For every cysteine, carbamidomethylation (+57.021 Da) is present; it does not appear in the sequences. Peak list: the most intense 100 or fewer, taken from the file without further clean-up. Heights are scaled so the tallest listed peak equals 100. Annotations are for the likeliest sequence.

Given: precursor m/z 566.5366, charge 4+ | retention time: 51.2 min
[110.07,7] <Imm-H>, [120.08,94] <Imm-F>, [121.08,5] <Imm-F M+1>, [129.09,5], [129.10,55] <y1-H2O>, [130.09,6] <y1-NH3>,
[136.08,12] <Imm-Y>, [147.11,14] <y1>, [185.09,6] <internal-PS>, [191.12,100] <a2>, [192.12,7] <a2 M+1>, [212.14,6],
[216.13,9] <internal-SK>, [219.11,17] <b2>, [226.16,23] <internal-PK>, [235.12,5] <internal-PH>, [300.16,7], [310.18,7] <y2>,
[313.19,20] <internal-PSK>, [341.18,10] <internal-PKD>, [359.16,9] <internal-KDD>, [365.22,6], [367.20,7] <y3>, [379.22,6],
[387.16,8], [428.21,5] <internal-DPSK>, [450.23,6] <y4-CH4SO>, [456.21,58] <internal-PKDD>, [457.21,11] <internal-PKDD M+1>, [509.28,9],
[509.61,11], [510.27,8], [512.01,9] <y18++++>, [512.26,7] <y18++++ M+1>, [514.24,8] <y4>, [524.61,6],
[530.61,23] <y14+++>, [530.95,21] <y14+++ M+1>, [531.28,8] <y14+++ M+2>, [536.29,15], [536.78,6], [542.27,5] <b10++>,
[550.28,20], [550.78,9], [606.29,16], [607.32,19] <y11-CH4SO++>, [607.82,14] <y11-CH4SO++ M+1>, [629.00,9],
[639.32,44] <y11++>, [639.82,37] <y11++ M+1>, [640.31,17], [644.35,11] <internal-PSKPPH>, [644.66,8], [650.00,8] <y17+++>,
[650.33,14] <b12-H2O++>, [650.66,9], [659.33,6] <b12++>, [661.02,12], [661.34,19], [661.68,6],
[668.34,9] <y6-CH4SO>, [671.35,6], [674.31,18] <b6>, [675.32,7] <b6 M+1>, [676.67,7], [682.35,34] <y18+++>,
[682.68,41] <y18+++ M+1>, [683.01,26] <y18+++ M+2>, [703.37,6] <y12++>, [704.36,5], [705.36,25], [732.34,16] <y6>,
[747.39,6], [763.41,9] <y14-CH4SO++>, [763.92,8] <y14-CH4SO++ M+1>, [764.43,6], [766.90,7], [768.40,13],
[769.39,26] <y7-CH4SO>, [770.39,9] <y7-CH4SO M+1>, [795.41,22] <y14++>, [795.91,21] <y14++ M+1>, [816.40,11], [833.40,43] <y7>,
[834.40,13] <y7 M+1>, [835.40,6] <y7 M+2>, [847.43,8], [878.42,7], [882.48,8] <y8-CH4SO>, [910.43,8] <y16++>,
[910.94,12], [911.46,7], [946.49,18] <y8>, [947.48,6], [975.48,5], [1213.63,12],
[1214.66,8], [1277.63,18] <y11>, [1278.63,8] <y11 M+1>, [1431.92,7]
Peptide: AFPKDDPSKPPHLTAFM[Oxidation]GYK
Assignment confidence: confident, 99%
Other possibilities: none
Modified residues: oxidation on M17 | Chemical formula: C105H155N25O29S | Share of listed intensity explained: 75% | Bonds covered: 14 of 19 | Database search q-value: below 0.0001 | From protein: Ribosomal protein RPL3 (RPL3, A0A125YQV2) | Residues: 31-50

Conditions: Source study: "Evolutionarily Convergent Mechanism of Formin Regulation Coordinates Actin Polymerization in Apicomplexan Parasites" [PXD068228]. The analysed material came from Toxoplasma gondii ME49. Conditions of this sample: strain: ME49; extract: in-gel tryptic digest. Digest: trypsin. The experiment used Orbitrap Eclipse as its mass spectrometer.